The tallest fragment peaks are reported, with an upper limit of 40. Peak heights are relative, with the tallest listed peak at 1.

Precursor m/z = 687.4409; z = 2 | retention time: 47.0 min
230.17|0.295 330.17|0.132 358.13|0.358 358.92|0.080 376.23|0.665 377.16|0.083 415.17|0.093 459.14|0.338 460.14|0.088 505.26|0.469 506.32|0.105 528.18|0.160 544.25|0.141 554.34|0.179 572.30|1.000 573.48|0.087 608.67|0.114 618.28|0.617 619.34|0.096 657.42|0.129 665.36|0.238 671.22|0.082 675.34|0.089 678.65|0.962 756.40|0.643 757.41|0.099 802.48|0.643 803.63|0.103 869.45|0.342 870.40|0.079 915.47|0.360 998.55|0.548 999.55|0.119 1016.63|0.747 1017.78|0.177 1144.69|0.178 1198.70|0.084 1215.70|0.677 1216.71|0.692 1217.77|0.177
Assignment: [TMT6plex]-QTLLALEK[TMT6plex] (confident)
Calculated monoisotopic mass: 1372.8695 Da
Mass error: -1.7 ppm
Matched intensity: 75%
Cleavages seen: 6 of 7
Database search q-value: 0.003
Source protein: Mitotic checkpoint serine/threonine-protein kinase BUB1 beta (BUB1B, O60566)
Residues: 203-210
Neutral mass: 1372.867 Da
Order taken from the database: L4-A5
What each peak is: 330.17 = a1, 358.13 = b1, 376.23 = y1, 377.16 = y1 isotope, 459.14 = b2, 460.14 = b2 isotope, 505.26 = y2, 506.32 = y2 isotope, 544.25 = a3, 554.34 = b3-H2O, 572.30 = b3, 573.48 = b3 isotope, 618.28 = y3, 619.34 = y3 isotope, 657.42 = a4, 678.65 = precursor-H2O++, 756.40 = b5, 757.41 = b5 isotope, 802.48 = y5, 803.63 = y5 isotope, 869.45 = b6, 870.40 = b6 isotope, 915.47 = y6, 998.55 = b7, 1016.63 = y7, 1017.78 = y7 isotope

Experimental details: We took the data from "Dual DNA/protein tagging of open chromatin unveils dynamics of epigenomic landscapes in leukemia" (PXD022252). Sample organism: Homo sapiens. Experimental condition: material: nuclear lysate; extract: streptavidin enrichment of biotin-tagged chromatin proteins. Digestion: trypsin. Acquired on LTQ Orbitrap with CID. The fragment scans are low resolution (about ±0.5 m/z).